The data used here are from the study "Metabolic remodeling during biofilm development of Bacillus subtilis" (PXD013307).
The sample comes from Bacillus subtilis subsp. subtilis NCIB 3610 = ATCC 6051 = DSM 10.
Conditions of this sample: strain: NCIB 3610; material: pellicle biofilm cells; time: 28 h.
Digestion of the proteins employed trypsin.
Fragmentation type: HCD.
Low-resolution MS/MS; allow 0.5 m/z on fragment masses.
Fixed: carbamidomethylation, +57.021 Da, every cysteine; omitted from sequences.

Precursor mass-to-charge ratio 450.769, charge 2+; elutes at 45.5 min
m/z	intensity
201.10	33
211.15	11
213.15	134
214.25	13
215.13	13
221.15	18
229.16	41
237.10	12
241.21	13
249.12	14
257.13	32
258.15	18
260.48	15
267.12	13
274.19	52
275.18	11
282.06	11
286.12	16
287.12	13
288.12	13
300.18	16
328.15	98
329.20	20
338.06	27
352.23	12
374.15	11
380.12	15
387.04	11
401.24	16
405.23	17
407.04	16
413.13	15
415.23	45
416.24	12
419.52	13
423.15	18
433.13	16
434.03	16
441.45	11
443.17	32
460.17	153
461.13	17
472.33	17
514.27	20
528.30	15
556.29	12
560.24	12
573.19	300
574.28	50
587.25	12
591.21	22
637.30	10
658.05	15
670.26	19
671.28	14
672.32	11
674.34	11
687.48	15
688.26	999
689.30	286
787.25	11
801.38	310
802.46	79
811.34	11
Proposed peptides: {"VLDLWVR": "99%"}
Mods: none
Molecular formula: C43H69N11O10
Calculated mass: 899.5229 Da
Share of listed intensity explained: 76%
Taxon: Bacillus subtilis
Residues the ladder does not order: V6-R7
Peak assignments:
274.19: y2
460.17: y3
573.19: y4
688.26: y5
801.38: y6
213.15: b2
328.15: b3
257.13: y2-NH3
443.17: y3-NH3
461.13: y3 M+1
574.28: y4 M+1
689.30: y5 M+1
802.46: y6 M+1